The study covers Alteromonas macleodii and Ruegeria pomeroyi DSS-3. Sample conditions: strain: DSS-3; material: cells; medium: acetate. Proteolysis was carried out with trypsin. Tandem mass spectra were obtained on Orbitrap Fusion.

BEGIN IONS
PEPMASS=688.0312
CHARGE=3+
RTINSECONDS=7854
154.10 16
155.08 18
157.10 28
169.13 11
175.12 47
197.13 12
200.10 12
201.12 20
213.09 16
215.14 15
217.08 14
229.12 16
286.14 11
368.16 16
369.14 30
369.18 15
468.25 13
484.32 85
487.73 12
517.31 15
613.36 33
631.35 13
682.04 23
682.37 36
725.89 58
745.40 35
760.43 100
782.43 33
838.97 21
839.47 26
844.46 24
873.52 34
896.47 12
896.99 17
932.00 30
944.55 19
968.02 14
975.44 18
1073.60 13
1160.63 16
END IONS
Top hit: GVETVSDTLSEALFEPVIR
Posterior probability: 0.90
Modifications: none
Monoisotopic mass: 2061.0630 Da
Error: +4.2 ppm
Explained intensity: 54%
Backbone bonds with an ion: 11 of 18
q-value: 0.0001
Species: Ruegeria pomeroyi
Residues the ladder does not order: G1-V2, T4-S6, D7-L9, P16-I18
Assignments: b2+ at 157.10, internal-PV-CO at 169.13, y1+ at 175.12, internal-PV at 197.13, internal-TV at 201.12, internal-TL at 215.14, internal-DT at 217.08, internal-VE at 229.12, b3+ at 286.14, b4-H2O+ at 369.18, b5-H2O+ at 468.25, y4+ at 484.32, y5+ at 613.36, y13++ at 745.40, y6+ at 760.43, y7+ at 873.52, y8+ at 944.55, y9+ at 1073.60, y10+ at 1160.63